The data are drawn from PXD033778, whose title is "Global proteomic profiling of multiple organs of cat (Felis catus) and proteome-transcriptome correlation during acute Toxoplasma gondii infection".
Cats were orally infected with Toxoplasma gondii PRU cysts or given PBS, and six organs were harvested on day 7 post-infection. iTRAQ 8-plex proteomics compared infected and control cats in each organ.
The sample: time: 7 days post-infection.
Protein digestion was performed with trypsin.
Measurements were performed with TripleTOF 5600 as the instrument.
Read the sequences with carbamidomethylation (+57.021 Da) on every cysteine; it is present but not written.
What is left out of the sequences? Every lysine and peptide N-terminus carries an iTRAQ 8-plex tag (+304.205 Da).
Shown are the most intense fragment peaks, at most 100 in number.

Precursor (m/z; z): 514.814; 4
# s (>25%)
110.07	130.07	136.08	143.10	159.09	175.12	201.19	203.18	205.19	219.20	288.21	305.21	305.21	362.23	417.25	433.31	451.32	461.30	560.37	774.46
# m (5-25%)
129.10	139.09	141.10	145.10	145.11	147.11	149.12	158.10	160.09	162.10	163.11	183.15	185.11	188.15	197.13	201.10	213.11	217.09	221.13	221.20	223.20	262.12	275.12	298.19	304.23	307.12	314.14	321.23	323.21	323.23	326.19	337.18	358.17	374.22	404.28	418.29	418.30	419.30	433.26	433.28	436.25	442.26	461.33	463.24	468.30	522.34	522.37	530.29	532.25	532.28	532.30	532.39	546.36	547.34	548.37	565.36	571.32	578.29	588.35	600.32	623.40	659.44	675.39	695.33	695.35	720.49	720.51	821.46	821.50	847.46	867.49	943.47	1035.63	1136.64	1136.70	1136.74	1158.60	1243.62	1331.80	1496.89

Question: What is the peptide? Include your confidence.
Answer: GVVFNVTTVDLKR (prob. 0.99)

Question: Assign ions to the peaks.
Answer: {"175.12": "y1", "720.51": "y3", "1035.63": "y6", "1136.70": "y7", "675.39": "y9^2", "1496.89": "y10", "362.23": "b1", "461.30": "b2", "560.37": "b3", "821.50": "b5", "158.10": "y1-NH3", "1331.80": "y9-H2O", "433.31": "a2", "305.21": "cleaved tag"}

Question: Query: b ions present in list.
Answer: b1, b2, b3 and b5.

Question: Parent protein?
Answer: Chloride intracellular channel protein (CLIC5, A0ABI7Z8C3), residues 232 to 244.

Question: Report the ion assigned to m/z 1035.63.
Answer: Peak m/z 1035.63 -> y6: the last 6 residues (TVDLKR), charge 1+.

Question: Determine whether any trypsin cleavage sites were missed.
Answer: The enzyme failed to cut after K12, giving a count of 1.